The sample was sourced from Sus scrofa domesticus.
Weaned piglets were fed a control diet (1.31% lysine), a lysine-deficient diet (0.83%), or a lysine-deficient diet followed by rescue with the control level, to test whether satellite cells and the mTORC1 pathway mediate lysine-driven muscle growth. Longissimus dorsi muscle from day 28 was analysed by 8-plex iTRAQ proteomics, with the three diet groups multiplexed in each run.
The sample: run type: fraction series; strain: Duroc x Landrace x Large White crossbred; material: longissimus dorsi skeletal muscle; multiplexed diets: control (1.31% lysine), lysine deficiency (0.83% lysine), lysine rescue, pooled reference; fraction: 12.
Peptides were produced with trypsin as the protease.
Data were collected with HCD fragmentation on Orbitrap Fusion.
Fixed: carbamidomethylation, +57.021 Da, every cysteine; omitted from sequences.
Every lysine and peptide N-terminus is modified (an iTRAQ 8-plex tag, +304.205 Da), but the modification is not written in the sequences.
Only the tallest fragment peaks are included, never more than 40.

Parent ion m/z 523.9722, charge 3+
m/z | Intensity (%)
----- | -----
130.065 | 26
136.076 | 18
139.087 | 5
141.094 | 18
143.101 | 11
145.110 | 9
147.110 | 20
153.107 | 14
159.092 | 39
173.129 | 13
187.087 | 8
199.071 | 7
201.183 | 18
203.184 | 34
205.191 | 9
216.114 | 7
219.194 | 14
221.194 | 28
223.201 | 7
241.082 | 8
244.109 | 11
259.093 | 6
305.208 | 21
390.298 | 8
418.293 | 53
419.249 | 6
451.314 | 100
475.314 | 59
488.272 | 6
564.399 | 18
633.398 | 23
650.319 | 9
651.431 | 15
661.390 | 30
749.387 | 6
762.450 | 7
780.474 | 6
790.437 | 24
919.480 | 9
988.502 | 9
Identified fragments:
451.314	y_1
564.399	y_2
651.431	y_3
780.474	y_4
418.293	b_1
475.314	b_2
661.390	b_3
790.437	b_4
919.480	b_5
762.450	y_4-H2O
988.502	b_6-H2O
390.298	a_1
633.398	a_3
241.082	internal EE-H2O
244.109	internal GW
259.093	internal EE
159.092	immonium W
Potential peptides:
#1 LGWEESLK (firm, 99%)
Modifications: only the fixed ones; Precursor error: -4.8 ppm; Bond coverage: 7 of 7; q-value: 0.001; Measured neutral mass: 1568.895 Da